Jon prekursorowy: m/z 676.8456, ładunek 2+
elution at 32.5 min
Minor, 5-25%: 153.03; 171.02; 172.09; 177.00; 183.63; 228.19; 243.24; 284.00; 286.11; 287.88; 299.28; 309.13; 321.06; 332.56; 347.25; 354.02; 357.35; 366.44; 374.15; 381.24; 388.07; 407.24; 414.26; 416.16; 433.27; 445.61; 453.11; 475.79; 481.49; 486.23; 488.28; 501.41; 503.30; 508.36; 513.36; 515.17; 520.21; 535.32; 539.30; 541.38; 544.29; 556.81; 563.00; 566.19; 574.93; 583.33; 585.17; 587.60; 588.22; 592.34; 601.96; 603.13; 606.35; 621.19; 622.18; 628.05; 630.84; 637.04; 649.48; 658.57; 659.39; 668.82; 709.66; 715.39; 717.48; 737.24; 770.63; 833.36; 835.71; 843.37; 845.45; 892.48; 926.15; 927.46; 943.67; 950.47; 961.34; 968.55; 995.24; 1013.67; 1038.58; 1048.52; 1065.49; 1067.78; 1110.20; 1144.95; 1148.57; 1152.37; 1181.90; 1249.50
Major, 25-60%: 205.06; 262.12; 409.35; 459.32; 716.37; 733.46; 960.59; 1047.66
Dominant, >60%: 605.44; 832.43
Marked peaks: 262.12 [y2], 409.35 [y3], 508.36 [y4], 605.44 [y5], 733.46 [y6], 832.43 [y7], 960.59 [y8], 1047.66 [y9], 1148.57 [y10], 574.93 [y10++], 205.06 [b2], 845.45 [b8], 716.37 [y6-NH3], 503.30 [b5-H2O], 927.46 [b9-NH3], 606.35 [y5 M+1], 717.48 [y6-NH3 M+1], 833.36 [y7 M+1], 1048.52 [y9 M+1]
First choice: GFTSQVQPVFDK (high, 99%)
Mods: none
Chemical formula: C62H93N15O19
Theoretical neutral mass: 1351.6772 Da
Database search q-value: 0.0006
Precursor neutral mass: 1351.677 Da
Order not shown by the fragments: G1-F2, D11-K12

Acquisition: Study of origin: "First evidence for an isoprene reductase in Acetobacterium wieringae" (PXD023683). Sample conditions: organism: enrichment culture (Acetobacterium wieringae and Comamonas sp.); material: cells; medium: H2/bicarbonate minimal medium; treatment: isoprene; time: 10 days. Enzyme: trypsin. Setup: Orbitrap Fusion Lumos, HCD. Low-resolution MS/MS; allow 0.5 m/z on fragment masses.